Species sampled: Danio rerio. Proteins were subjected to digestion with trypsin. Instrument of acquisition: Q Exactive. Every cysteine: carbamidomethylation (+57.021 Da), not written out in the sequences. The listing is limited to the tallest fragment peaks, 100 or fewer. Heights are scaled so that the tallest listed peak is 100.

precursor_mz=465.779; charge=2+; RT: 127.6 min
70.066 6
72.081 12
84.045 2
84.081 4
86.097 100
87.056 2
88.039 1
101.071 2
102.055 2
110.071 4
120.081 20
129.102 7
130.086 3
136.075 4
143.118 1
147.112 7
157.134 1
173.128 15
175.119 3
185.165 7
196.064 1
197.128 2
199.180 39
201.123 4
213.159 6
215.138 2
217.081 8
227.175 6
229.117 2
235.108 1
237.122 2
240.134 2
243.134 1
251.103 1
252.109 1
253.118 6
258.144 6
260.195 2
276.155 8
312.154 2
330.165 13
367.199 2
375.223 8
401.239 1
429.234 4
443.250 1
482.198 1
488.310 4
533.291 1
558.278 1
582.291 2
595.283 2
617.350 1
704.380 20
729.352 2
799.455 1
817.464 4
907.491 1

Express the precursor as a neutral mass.
(m/z − 1.00728) × 2 = 929.543 Da.

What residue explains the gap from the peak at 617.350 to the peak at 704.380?
The gap amounts to 87.030; the matching residue is serine (S) at residue mass 87.032.

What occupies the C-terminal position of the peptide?
Lysine (K)

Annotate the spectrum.
y(1)+ +K: 147.112
y(2)+ +E: 276.155
y(3)+ +V: 375.223
y(4)+ +I: 488.310
y(5)+ +E: 617.350
y(6)+ +S: 704.380
y(7)+ +L: 817.464
b(2)+ +LL: 227.175
b(4)+ +SE: 443.250
y(1)-H2O+: 129.102
y(1)-NH3+: 130.086
y(2)-H2O+: 258.144
y(7)-H2O+: 799.455
a(2)+: 199.180
internal LS-CO: 173.128
internal IV-CO: 185.165
internal LS: 201.123
internal IV: 213.159
internal EI-CO: 215.138
internal SE: 217.081
internal VE: 229.117
internal EI: 243.134
internal LSE-H2O: 312.154
internal LSE: 330.165
internal SEIV: 429.234
imm. V: 72.081
imm. E-H2O: 84.045
imm. K-NH3: 84.081
imm. L/I: 86.097
imm. E: 102.055

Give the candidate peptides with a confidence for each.
1. LLSEIVEK, 0.98

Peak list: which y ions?
y1, y2, y3, y4, y5, y6 and y7.